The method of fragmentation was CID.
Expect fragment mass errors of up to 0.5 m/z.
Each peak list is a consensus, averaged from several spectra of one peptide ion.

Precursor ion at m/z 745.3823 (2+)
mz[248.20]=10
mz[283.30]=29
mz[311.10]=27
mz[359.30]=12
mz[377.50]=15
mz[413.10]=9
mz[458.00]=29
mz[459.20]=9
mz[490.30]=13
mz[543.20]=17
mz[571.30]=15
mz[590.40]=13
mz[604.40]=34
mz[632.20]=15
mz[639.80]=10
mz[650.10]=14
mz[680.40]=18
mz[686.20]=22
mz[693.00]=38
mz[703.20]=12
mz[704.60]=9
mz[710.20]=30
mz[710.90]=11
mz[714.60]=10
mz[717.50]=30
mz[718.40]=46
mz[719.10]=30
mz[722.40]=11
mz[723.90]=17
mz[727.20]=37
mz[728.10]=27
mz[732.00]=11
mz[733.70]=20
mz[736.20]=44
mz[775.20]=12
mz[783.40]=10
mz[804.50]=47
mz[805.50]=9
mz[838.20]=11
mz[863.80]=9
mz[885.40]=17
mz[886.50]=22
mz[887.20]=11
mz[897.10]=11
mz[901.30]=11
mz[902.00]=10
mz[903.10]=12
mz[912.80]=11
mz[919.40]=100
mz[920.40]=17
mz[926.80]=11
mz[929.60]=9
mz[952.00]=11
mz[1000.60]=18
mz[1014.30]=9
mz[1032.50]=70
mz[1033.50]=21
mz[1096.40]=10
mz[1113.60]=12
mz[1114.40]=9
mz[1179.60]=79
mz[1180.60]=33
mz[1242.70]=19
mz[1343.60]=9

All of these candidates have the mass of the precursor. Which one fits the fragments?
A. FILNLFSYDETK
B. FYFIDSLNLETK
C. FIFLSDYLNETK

B fits best. Matching the b and y ions to the spectrum gives 5 for A, 20 for B and 7 for C.

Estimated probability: 99%
Identified fragments:
y(2)	248.20
a(2)	283.30
b(2)	311.10
y(6)++ or y(3)-H2O	359.30
b(3)	458.00
y(4)	490.30
a(4)	543.20
b(4)	571.30
y(10)++	590.40
y(5)	604.40
b(5)	686.20
y(6)	717.50
precursor-H2O++	736.20
y(7)	804.50
y(7) isotope	805.50
b(7)	886.50
y(8)	919.40
y(8) isotope	920.40
b(8)	1000.60
y(9)	1032.50
y(9) isotope	1033.50
b(9)	1113.60
b(9) isotope	1114.40
y(10)	1179.60
y(10) isotope	1180.60
b(10)	1242.70
b(11)	1343.60